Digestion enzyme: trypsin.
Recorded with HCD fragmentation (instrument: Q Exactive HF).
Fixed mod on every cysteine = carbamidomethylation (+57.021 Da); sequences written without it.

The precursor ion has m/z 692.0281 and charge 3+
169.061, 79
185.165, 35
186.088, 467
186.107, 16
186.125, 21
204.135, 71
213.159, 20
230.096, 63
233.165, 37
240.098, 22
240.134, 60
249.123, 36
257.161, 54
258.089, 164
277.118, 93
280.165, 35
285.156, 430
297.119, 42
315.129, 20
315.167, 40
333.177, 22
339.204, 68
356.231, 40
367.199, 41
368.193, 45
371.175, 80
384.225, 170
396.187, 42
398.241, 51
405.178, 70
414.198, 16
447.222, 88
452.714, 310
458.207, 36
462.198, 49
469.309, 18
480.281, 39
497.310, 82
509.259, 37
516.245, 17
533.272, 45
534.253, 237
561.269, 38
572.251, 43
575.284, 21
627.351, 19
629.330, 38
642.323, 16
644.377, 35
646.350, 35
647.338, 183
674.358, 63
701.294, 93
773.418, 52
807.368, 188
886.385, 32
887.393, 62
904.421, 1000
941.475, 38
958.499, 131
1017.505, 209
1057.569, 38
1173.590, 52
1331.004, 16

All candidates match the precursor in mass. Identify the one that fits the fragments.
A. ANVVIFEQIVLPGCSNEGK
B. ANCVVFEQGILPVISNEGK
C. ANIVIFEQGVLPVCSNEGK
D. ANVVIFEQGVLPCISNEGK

D. Matched b and y fragment ions: 11 for A, 6 for B, 6 for C and 19 for D.

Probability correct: 0.99
Peak identities:
ion	m/z
y8+	904.421
b2+	186.088
b3+	285.156
y8++	452.714
y5+	534.253
y9+	1017.505
y7+	807.368
y6+	647.338
b4+	384.225
internal PC	258.089
b9+	958.499
internal PCISNE	701.294
internal FE	277.118
y4+	447.222
b5+	497.310
internal LPC	371.175
b2-NH3+	169.061
y2+	204.135
internal FEQ	405.178
internal PC-CO	230.096
y8-NH3+	887.393
a3+	257.161
y11+	1173.590
b7+	773.418
internal QGVL	398.241
internal FEQG	462.198
internal PCISN	572.251
internal EQG-H2O	297.119
b4-NH3+	367.199
a4+	356.231
y3-H2O+	315.167
b5-NH3+	480.281
b10+	1057.569
b9-NH3+	941.475
y6-H2O+	629.330
y9++	509.259
internal FE-CO	249.123
internal PCIS	458.207
b6+	644.377
internal VI-CO	185.165
y3+	333.177
y2-H2O+	186.125
internal VI	213.159
internal EQG	315.129
b6-NH3+	627.351
y5-H2O+	516.245
y12-H2O++	642.323
internal EQGV	414.198